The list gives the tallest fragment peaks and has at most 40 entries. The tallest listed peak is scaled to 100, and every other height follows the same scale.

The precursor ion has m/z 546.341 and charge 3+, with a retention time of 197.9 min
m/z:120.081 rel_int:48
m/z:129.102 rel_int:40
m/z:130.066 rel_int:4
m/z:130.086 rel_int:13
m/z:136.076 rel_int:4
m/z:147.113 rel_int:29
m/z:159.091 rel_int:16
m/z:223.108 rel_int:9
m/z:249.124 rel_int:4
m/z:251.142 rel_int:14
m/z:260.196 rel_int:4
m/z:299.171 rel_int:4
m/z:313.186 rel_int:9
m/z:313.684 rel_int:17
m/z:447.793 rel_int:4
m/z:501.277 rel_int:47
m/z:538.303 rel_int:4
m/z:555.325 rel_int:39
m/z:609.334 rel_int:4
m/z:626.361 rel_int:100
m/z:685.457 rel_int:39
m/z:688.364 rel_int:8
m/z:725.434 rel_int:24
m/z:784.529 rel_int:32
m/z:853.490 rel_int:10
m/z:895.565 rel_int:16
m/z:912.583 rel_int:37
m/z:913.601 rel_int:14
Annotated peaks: 626.361 b7, 120.081 b3-H2O++, 129.102 y1-H2O, 685.457 y6, 555.325 b6, 912.583 y8, 784.529 y7, 147.113 y1, 725.434 b8, 313.684 b7++, 895.565 y8-NH3, 130.086 y1-NH3, 853.490 b9, 313.186 internal AQL, 299.171 internal ALN, 609.334 b7-NH3, 538.303 b6-NH3, 260.196 y2
Proposed sequence: KGAALNAVQVAQLLIK
Posterior probability: 90%
Modifications: none
Calculated monoisotopic mass: 1636.0036 Da
Matched intensity: 79%
Backbone bonds with an ion: 7 of 15

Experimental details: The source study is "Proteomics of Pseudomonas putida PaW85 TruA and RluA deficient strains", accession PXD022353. Origin (species): Pseudomonas putida KT2440. Sample details: strain: PaW85 (KT2440 isogenic); material: whole cells; genotype: wild type; medium: M9 glucose + casamino acids; time: mid-log phase. Proteolytic enzyme: trypsin. Instrument: LTQ Orbitrap XL.